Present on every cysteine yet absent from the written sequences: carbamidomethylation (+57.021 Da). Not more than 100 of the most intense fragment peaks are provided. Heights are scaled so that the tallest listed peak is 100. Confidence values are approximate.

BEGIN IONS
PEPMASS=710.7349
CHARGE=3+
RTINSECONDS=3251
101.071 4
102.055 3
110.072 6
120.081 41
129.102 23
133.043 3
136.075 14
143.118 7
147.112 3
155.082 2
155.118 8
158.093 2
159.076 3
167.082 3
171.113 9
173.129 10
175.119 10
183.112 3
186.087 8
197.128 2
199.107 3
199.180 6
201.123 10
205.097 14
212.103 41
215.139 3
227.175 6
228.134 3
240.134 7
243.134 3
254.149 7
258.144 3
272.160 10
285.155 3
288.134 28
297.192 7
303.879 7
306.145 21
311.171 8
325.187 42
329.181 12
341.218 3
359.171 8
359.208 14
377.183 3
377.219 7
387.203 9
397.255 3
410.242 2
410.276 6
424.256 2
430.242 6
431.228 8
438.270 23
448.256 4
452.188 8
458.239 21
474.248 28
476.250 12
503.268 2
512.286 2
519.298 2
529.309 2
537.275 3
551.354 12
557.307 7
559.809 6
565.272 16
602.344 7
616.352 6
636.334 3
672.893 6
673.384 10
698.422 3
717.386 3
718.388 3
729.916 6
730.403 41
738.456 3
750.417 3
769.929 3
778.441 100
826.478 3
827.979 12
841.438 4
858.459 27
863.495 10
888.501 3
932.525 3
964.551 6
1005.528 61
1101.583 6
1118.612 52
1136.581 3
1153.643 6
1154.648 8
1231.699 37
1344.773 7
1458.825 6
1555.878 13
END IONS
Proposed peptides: {"FGTVAVPNILLFQGAKPMAR": 0.99}
Mods: none | Chemical formula: C99H160N26O24S | Error: +0.4 ppm | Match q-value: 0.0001 | Source protein: Thioredoxin domain-containing protein 15 (TXNDC15, Q96J42) | Organism: Homo sapiens | Order not shown by the fragments: F1-G2, P17-A19
Labelled peaks:
175.119: y1
474.248: y4
602.344: y5
673.384: y6
730.403: y7
858.459: y8
1005.528: y9
503.268: y9(2+)
1118.612: y10
559.809: y10(2+)
1231.699: y11
616.352: y11(2+)
1344.773: y12
672.893: y12(2+)
1458.825: y13
729.916: y13(2+)
1555.878: y14
778.441: y14(2+)
827.979: y15(2+)
863.495: y16(2+)
205.097: b2
306.145: b3
476.250: b5
158.093: y1-NH3
841.438: y8-NH3
1101.583: y10-NH3
769.929: y14-NH3(2+)
288.134: b3-H2O
387.203: b4-H2O
458.239: b5-H2O
557.307: b6-H2O
448.256: a5
143.118: int(VA-CO)
159.076: int(GT)
171.113: int(VA)
173.129: int(TV-CO)
183.112: int(TV-H2O)
186.087: int(QG)
197.128: int(VP)
199.180: int(IL-CO)
201.123: int(TV)
212.103: int(PN)
227.175: int(IL)
228.134: int(NI)
240.134: int(GTV-H2O)
254.149: int(TVA-H2O)
258.144: int(GTV)
272.160: int(TVA)
297.192: int(AKP)
311.171: int(VPN)
325.187: int(PNI)
329.181: int(GTVA)
341.218: int(NIL)
424.256: int(VPNI)
438.270: int(PNIL)
551.354: int(PNILL)
698.422: int(PNILLF)
101.071: immonium Q
120.081: immonium F

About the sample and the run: Source organism: Homo sapiens. The sample: material: right atrium biopsy; clinical group: mitral valve regurgitation; fraction: 7. Enzyme: trypsin. Instrument and fragmentation method: Q Exactive, HCD.